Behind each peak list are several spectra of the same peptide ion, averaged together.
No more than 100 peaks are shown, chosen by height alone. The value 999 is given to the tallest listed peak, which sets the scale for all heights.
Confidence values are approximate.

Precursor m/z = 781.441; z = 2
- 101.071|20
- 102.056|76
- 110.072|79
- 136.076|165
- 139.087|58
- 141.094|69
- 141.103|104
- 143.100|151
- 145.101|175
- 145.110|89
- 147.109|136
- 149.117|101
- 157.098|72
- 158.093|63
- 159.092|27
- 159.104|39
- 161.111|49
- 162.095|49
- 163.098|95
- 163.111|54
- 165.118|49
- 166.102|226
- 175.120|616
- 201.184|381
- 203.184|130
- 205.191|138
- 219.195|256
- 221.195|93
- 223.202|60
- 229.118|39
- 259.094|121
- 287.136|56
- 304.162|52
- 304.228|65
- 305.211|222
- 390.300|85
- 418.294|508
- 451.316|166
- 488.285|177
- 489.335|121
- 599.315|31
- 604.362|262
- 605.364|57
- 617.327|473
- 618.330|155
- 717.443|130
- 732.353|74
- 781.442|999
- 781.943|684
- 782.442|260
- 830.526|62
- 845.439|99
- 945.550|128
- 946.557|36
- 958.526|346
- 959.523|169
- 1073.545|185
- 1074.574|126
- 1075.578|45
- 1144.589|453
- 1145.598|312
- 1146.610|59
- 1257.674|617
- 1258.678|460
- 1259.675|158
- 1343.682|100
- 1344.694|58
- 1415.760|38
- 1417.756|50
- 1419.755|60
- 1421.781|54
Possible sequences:
1. (itraq8)-LADLLDEALER (0.99)
PTMs: an iTRAQ 8-plex tag on the N-terminus; Elemental formula: C61[13C]7H116N17[15N]O23; Share of listed intensity explained: 58%; Protein match: Arginine--tRNA ligase (argS, P11875); Residues: 390-400; Species: Escherichia coli; Stretches of unproven order: A8-L9
Interpreted peaks: 175.12 (y1) | 304.16 (y2) | 488.29 (y4) | 617.33 (y5) | 732.35 (y6) | 845.44 (y7) | 958.53 (y8) | 1073.55 (y9) | 1144.59 (y10) | 418.29 (b1) | 489.34 (b2) | 604.36 (b3) | 717.44 (b4) | 830.53 (b5) | 945.55 (b6) | 158.09 (y1-NH3) | 287.14 (y2-NH3) | 599.32 (y5-H2O) | 390.30 (a1) | 781.44 (parent++) | 229.12 (internal DL) | 102.06 (imm. E) | 305.21 (whole tag) | 605.36 (b3 isotope) | 618.33 (y5 isotope) | 781.94 (parent++ isotope) | 782.44 (parent++ 2nd isotope) | 946.56 (b6 isotope) | 959.52 (y8 isotope) | 1145.60 (y10 isotope) | 1146.61 (y10 2nd isotope)

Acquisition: Sampled organism(s): Escherichia coli. Frag. method: HCD.